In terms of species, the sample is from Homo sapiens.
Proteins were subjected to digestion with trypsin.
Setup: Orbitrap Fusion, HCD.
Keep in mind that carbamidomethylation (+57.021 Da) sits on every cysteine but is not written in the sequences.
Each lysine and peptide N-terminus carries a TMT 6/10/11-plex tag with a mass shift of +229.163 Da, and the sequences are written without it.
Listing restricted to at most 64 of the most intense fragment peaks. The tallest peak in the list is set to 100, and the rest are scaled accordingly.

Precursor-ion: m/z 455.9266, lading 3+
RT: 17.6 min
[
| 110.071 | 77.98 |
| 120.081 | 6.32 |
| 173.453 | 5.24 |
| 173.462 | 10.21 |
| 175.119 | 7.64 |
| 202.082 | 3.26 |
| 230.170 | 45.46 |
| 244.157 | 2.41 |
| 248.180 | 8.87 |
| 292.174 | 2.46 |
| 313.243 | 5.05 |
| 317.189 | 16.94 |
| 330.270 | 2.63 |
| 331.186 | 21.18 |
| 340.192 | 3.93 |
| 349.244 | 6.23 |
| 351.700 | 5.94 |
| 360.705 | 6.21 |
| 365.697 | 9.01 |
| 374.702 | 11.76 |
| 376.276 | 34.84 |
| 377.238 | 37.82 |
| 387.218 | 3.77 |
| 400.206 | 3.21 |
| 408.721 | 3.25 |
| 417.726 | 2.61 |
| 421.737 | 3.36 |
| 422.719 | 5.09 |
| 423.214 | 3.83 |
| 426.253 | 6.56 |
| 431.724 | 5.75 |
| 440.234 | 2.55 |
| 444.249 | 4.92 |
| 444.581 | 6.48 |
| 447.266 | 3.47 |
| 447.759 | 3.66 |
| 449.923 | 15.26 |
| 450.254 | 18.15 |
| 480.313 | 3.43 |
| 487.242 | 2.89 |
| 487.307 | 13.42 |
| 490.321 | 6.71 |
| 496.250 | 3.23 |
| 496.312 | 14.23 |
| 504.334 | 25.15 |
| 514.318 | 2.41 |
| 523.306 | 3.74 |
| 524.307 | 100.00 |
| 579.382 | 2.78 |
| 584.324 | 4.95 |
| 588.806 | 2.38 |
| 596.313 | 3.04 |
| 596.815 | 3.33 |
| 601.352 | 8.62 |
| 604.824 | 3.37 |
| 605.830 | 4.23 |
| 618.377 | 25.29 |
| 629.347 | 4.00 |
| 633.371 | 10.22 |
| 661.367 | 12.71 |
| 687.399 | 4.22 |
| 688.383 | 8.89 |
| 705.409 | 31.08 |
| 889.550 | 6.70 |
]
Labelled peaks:
y1 +K	376.28
y2 +Q	504.33
y3 +N	618.38
y4 +S	705.41
y5^2+ +H	421.74
b1 +F	377.24
b2 +F	524.31
b3 +H	661.37
b3^2+	331.19
b4^2+ +S	374.70
b5^2+ +N	431.72
y2-NH3	487.31
y2-NH3^2+	244.16
y3-NH3	601.35
y4-H2O	687.40
y4-NH3	688.38
b4-H2O^2+	365.70
b5-H2O^2+	422.72
b5-NH3^2+	423.21
b6-NH3^2+	487.24
a1	349.24
a2	496.31
a3	633.37
precursor-H2O^3+	449.92
precursor-NH3^3+	450.25
internal-SN	202.08
Imm-H	110.07
Imm-F	120.08
tag ion	230.17
Proposed sequence: FFHSNQK
P(correct): 99%
Alternatives: -
PTMs: only the fixed ones
Calculated monoisotopic mass: 1364.7607 Da
Bonds covered: 6 of 6
Taxon: Homo sapiens
Measured neutral mass: 1364.758 Da